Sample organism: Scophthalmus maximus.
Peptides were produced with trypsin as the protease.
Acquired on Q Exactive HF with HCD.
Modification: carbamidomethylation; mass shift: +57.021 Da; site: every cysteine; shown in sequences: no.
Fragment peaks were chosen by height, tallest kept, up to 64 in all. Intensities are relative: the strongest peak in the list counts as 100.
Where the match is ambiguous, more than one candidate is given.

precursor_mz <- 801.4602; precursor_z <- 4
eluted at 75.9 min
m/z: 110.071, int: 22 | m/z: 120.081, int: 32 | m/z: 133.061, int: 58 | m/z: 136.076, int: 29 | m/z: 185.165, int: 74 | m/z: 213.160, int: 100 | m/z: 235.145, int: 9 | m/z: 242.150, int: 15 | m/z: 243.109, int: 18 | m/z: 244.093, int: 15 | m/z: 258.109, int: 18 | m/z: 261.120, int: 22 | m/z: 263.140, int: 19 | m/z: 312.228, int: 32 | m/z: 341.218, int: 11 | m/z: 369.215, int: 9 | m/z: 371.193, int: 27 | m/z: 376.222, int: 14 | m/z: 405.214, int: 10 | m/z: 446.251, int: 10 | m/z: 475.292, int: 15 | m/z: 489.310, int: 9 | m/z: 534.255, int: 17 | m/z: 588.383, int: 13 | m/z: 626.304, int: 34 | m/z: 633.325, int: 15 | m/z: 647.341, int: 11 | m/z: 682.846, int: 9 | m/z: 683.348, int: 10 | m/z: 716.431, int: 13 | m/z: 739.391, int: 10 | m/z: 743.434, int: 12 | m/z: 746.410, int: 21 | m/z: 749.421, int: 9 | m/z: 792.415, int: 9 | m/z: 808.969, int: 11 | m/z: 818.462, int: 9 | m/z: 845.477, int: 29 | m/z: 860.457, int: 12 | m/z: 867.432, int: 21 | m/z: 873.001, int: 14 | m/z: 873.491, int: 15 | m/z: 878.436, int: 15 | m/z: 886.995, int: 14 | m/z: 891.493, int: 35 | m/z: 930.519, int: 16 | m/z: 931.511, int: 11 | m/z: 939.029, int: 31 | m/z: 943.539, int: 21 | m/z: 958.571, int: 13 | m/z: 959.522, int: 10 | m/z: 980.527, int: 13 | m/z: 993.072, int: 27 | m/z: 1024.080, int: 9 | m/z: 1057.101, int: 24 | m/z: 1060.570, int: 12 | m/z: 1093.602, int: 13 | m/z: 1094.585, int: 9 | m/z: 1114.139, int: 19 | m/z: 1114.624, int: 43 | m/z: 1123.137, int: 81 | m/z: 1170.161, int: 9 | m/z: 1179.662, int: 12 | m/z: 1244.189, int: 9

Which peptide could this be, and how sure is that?
VLVYIQELPTGIPIHHSLVLIQEHLVQN - 99%

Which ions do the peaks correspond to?
imm(H): 110.07
y1+: 133.06
imm(Y): 136.08
a2+: 185.17
b2+: 213.16
internal VY-CO: 235.15
internal IQ: 242.15
y2-H2O+: 243.11
y2-NH3+: 244.09
internal QE: 258.11
y2+: 261.12
internal VY: 263.14
b3+: 312.23
internal LVQ: 341.22
internal LPTG: 369.22
internal IQE: 371.19
internal LVY: 376.22
internal YIQ: 405.21
b4+: 475.29
internal LVYI: 489.31
internal YIQE: 534.26
b5+: 588.38
b6+: 716.43
b7+: 845.48
y7+: 867.43
y16-NH3++: 930.52
y16++: 939.03
b8+: 958.57
y8+: 980.53
y18++: 1024.08
y9+: 1093.60
y20-H2O++: 1114.14
y20-NH3++: 1114.62
y20++: 1123.14
y21++: 1179.66
y22++: 1244.19

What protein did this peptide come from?
Alpha-2-macroglobulin (SMAX5B_008390, A0A2U9B3I5), residues 1407 to 1434; the same sequence is also encoded elsewhere (other genes: 2).